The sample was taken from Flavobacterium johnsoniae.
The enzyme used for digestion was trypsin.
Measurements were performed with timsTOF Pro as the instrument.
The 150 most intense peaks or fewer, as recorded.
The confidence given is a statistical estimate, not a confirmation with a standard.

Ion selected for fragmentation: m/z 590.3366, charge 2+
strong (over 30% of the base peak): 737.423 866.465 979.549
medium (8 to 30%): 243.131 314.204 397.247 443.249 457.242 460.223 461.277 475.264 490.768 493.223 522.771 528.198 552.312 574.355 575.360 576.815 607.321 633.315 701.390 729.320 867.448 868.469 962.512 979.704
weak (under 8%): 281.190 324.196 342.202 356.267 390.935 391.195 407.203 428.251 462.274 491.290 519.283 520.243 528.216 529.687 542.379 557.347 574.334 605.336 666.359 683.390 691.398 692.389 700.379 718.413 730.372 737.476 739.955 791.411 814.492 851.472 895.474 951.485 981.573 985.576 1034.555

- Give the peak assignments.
  461.277  y4
574.355  y5 +I
737.423  y6 +Y
866.465  y7 +E
979.549  y8 +L
314.204  b3 +SIL
443.249  b4 +E
962.512  y8-17
701.390  b6-18
428.251  internal INLS
519.283  internal ILEY
520.243  internal EYIN
575.360  y5 13C

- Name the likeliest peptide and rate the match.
  SILEYINLSK
Chance of being right: 99%
Other possibilities: none in contention

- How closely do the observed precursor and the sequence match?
  Error in ppm: +3.4 (calculated m/z 590.3346).

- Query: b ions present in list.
  b3 and b4.